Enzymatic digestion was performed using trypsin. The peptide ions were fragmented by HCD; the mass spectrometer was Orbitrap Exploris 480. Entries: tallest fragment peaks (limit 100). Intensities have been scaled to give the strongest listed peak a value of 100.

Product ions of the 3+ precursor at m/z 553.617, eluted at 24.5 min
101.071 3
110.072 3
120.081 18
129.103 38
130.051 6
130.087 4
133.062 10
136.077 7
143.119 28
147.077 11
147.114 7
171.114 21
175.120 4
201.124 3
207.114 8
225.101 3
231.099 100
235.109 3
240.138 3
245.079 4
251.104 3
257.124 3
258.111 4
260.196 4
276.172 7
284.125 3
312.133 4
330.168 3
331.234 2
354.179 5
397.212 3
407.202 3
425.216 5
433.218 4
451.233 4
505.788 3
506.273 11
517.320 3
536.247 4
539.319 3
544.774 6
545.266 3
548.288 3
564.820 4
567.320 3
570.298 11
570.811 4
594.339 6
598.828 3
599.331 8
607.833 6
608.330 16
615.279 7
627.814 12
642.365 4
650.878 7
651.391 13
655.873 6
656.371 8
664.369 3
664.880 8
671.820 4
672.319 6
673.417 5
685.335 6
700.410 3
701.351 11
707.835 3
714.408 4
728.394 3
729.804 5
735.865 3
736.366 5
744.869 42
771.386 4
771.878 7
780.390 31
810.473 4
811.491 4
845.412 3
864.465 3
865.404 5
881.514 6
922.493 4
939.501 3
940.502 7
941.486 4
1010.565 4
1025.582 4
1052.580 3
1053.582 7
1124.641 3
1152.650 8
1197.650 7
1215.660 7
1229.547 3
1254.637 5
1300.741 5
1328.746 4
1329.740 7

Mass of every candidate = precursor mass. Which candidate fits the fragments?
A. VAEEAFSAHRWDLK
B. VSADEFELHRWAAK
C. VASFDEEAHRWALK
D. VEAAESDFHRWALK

Option C, VASFDEEAHRWALK. Number of matched b and y ions: 5 for A, 6 for B, 16 for C and 7 for D.

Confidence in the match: 0.99
Fragment matches:
  744.869 y12²⁺
  129.103 y1-H2O
  780.390 y13²⁺
  143.119 a2
  171.114 b2
  120.081 F immonium
  627.814 y10²⁺
  570.298 y9²⁺
  701.351 y11²⁺
  147.114 y1
  771.878 y13-NH3²⁺
  881.514 y7
  736.366 y12-NH3²⁺
  1254.637 y10
  673.417 y5
  810.473 y6
  130.087 y1-NH3
  260.196 y2
  771.386 y13-H2O²⁺
  1010.565 y8
  110.072 H immonium
  240.138 b3-H2O
  517.320 y4
  505.788 y8²⁺
  735.865 y12-H2O²⁺
  331.234 y3